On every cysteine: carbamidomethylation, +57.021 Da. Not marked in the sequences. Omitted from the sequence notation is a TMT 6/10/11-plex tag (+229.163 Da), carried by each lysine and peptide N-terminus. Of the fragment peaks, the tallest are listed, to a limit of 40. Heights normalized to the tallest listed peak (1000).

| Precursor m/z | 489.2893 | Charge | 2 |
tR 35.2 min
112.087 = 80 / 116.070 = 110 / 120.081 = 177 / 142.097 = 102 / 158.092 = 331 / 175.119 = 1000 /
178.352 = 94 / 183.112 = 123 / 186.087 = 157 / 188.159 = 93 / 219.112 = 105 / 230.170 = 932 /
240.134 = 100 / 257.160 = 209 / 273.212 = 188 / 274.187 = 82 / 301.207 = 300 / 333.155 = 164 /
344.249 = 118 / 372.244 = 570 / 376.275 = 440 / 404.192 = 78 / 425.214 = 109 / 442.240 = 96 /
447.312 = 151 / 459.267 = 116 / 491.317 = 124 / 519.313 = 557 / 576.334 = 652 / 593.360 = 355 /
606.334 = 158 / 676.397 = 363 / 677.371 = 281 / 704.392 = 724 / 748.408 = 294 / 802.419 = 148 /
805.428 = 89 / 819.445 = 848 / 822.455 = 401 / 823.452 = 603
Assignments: imm R-NH3 = 112.087 | imm F = 120.081 | y1-NH3 = 158.092 | y1 = 175.119 | GQ internal = 186.087 | AF internal = 219.112 | cleaved tag = 230.170 | y2-NH3 = 257.160 | a1 = 273.212 | y2 = 274.187 | b1 = 301.207 | FGQ internal = 333.155 | a2 = 344.249 | b2 = 372.244 | AFGQ internal = 404.192 | y4-NH3 = 442.240 | y4 = 459.267 | a3 = 491.317 | b3 = 519.313 | b4 = 576.334 | y5 = 606.334 | a5 = 676.397 | y6 = 677.371 | b5 = 704.392
Best candidate: AAFGQVR - 99%
Chemical formula: C41[13C]4H73N12[15N]O11
Share of listed intensity explained: 65%
Bond coverage: 6 of 6
From protein: Mitochondrial thiamine pyrophosphate carrier (SLC25A19, Q9HC21)
Protein positions: 254-260
Protein's organism: Homo sapiens
Neutral mass: 976.564 Da
Order not fixed by the main ion series: none

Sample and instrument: Species listed for the study: Homo sapiens and Mus musculus. Sample details: material: patient-derived xenograft tumor; clinical group: ER-positive breast cancer; fraction: 04. Digest: trypsin. The spectra come from LTQ Orbitrap, and fragmentation was by HCD.